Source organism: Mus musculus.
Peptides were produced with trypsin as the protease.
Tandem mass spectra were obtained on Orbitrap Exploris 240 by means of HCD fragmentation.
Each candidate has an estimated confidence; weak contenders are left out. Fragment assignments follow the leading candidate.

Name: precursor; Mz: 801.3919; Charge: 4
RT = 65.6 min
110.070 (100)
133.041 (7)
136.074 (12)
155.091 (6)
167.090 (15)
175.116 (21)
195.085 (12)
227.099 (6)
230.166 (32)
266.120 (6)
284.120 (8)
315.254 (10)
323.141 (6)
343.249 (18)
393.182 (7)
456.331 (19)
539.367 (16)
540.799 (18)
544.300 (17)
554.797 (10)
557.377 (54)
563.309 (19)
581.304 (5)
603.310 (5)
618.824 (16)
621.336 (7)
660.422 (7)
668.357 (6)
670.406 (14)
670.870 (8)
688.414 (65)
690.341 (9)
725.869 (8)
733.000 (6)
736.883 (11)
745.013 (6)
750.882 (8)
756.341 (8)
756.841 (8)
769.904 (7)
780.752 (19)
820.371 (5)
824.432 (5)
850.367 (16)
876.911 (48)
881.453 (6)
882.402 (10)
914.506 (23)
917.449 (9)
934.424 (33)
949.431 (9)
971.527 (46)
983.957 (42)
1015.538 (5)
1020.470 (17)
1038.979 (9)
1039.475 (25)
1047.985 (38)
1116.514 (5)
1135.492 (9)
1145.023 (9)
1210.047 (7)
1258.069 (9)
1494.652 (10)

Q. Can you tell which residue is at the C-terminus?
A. Arginine, i.e. R.

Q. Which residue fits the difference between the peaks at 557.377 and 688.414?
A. With a residue mass of 131.040, methionine (M) matches the gap of 131.037.

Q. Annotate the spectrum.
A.
mz,ion
175.12,y_1 +R
603.31,y_6
690.34,y_7 +S
850.37,y_8 +C(cam)
949.43,y_9 +V
1020.47,y_10 +A
1135.49,y_11 +D
756.34,y_14(2+) +GYR
820.37,y_15(2+) +Q
876.91,y_16(2+) +L
934.42,y_17(2+) +D
983.96,y_18(2+) +V
1047.99,y_19(2+) +Q
1116.51,y_20(2+) +H
1145.02,y_21(2+) +G
1258.07,y_23(2+) +PE
343.25,b_1 +(tmt)-I
456.33,b_2 +L
557.38,b_3 +T
688.41,b_4 +M
914.51,b_6 +PE
971.53,b_7 +G
554.80,b_8(2+) +H
618.82,b_9(2+) +Q
668.36,b_10(2+) +V
725.87,b_11(2+) +D
1494.65,y_14-NH3
1038.98,y_19-H2O(2+)
1039.48,y_19-NH3(2+)
539.37,b_3-H2O
670.41,b_4-H2O
315.25,a_1
660.42,a_4
167.09,internal GH-CO
195.09,internal GH
227.10,internal PE
266.12,internal HQ
284.12,internal PEG
323.14,internal GHQ
110.07,Imm-H
133.04,Imm-C(cam)
136.07,Imm-Y
230.17,intact tag
756.84,y_14(2+) 13C

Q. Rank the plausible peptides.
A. (tmt)-ILTMPEGHQVDLQGYRDAVC(cam)SGQATAR (high, 99%)

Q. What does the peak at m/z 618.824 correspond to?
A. The annotation at m/z 618.824 is b_9(2+), which stands for the first 9 residues (ILTMPEGHQ), charge 2+.

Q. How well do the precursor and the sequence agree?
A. The deviation from the calculated m/z of 801.4038 is -14.9 ppm.

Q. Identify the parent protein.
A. ATP-binding cassette sub-family A member 2 (Abca2, P41234), residues 249 to 275.